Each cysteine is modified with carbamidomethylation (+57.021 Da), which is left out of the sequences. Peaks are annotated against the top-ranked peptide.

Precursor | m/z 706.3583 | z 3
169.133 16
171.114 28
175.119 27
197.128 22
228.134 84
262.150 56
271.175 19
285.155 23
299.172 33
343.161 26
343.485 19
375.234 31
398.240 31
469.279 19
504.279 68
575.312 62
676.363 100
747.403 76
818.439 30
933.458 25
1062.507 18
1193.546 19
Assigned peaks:
171.114 → b2
175.119 → y1
228.134 → b3
262.150 → y2
271.175 → a4
299.172 → b4
343.161 → IDN internal
375.234 → y3
398.240 → b5
469.279 → b6
504.279 → y4
575.312 → y5
676.363 → y6
747.403 → y7
818.439 → y8
933.458 → y9
1062.507 → y10
1193.546 → y11
Leading candidate: GLGAVAIDNLMEDAATAEISR
Reliability: near certain, 99%
Also possible: none close
Molecular formula: C88H149N25O33S
Monoisotopic mass: 2116.0470 Da
Mass error: +2.8 ppm
Explained intensity: 90%
Observed mass: 2116.053 Da
Order not fixed by the main ion series: G1-L2, I7-L10

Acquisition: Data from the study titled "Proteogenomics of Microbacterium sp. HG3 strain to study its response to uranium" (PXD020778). Sample origin: Microbacterium sp. Experimental condition: strain: HG3. The protease used was trypsin. Measurements were performed with Q Exactive HF as the instrument.